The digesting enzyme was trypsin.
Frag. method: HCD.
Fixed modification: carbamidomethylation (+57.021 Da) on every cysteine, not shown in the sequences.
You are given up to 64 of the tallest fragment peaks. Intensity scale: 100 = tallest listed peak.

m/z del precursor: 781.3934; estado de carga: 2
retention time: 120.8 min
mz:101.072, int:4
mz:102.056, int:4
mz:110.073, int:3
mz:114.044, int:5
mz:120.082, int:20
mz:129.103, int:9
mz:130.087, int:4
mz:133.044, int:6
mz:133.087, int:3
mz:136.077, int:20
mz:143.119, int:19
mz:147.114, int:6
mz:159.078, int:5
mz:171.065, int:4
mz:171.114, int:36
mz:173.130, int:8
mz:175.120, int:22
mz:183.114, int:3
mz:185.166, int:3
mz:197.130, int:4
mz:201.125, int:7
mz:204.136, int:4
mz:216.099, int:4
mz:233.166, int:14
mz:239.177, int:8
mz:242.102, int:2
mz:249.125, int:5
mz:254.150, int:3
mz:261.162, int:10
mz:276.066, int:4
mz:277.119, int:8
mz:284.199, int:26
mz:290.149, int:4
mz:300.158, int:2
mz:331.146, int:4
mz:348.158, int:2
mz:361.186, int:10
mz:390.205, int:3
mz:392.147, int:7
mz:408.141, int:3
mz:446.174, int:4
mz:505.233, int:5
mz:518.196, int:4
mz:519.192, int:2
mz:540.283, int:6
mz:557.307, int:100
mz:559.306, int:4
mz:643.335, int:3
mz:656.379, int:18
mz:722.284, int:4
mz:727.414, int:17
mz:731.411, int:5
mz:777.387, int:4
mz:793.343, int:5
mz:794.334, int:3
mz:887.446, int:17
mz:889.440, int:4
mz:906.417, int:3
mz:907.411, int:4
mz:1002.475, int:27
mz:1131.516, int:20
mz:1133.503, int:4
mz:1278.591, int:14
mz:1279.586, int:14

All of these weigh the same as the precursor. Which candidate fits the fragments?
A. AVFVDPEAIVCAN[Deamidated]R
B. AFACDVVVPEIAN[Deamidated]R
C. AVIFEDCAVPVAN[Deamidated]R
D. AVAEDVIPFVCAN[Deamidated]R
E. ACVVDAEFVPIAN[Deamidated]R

Candidate C. For the b and y ions, the match counts are 4 for A, 3 for B, 13 for C, 4 for D and 4 for E.

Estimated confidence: 99%
Fragment annotation:
175.120: y1
290.149: y2
361.186: y3
557.307: y5
656.379: y6
727.414: y7
887.446: y8
1002.475: y9
1131.516: y10
1278.591: y11
171.114: b2
284.199: b3
906.417: b8
540.283: y5-NH3
143.119: a2
197.130: VP internal
233.166: IF-CO internal
249.125: FE-CO internal
261.162: IF internal
276.066: DC internal
277.119: FE internal
331.146: CAV internal
390.205: IFE internal
392.147: FED internal
446.174: DCAV internal
505.233: IFED internal
102.056: immonium E
120.082: immonium F
133.044: immonium C(cam)
1279.586: y11 iso1